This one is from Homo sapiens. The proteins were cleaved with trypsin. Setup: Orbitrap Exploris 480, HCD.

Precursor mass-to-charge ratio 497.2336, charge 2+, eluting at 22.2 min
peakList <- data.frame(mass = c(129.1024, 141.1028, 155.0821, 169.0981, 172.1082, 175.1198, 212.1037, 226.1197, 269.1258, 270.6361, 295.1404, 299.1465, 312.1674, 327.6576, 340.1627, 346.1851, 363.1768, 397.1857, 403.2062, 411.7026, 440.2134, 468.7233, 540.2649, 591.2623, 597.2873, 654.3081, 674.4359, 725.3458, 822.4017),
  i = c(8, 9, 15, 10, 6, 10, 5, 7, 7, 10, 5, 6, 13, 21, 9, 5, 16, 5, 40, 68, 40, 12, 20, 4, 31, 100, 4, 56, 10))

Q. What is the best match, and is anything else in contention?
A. GGGPAGGHGGNR - 99%

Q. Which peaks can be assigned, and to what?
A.
- int(PA-CO), 141.1028
- int(GP), 155.0821
- int(PA), 169.0981
- y1, 175.1198
- int(GGP), 212.1037
- int(GPA), 226.1197
- b4, 269.1258
- y6 2+, 299.1465
- a5, 312.1674
- y7 2+, 327.6576
- b5, 340.1627
- y3, 346.1851
- y8 2+, 363.1768
- b6, 397.1857
- y4, 403.2062
- y9 2+, 411.7026
- y10 2+, 440.2134
- y11 2+, 468.7233
- y5, 540.2649
- b8, 591.2623
- y6, 597.2873
- y7, 654.3081
- y8, 725.3458
- y9, 822.4017

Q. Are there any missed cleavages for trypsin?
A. No.

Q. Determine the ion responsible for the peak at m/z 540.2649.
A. m/z 540.2649 represents y5, namely the last 5 residues (HGGNR), charge 1+.

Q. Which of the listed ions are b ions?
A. b4, b5, b6 and b8.

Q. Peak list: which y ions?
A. y1, y3, y4, y5, y6, y7, y8, y9, y10 and y11.